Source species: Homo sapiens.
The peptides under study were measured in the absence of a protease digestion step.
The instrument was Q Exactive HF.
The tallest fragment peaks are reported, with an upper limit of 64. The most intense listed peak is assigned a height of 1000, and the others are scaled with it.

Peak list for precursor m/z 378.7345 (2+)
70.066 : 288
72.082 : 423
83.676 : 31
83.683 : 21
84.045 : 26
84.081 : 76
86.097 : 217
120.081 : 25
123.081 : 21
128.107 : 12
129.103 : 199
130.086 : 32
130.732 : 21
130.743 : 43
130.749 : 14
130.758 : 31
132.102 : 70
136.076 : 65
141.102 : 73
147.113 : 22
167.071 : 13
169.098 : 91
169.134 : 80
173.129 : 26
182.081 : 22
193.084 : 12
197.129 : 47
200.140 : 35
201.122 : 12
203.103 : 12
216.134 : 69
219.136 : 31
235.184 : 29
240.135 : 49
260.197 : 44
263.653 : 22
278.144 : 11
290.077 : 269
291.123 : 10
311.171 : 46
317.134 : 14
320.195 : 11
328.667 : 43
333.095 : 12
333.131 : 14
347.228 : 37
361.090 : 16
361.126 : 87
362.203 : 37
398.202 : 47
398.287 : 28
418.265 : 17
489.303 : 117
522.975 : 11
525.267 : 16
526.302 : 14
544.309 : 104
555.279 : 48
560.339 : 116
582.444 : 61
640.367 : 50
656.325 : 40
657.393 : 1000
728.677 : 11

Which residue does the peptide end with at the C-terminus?
Leucine or isoleucine (L/I).

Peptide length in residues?
A total of 8 residues.

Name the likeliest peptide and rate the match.
VPAAASKI
Chance of being right: 0.99

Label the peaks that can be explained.
Imm-P = 70.066; Imm-V = 72.082; Imm-K-NH3 = 84.081; Imm-L/I = 86.097; y1 = 132.102; internal PA-CO = 141.102; internal PA = 169.098; a2 = 169.134; b2 = 197.129; y4-NH3++ = 201.122; internal SK = 216.134; internal PAA = 240.135; y2 = 260.197; internal PAAA = 311.171; y7-H2O++ = 320.195; y3 = 347.228; internal PAAAS = 398.202; y4 = 418.265; y5 = 489.303; internal PAAASK = 526.302; y6 = 560.339; y7-NH3 = 640.367; y7 = 657.393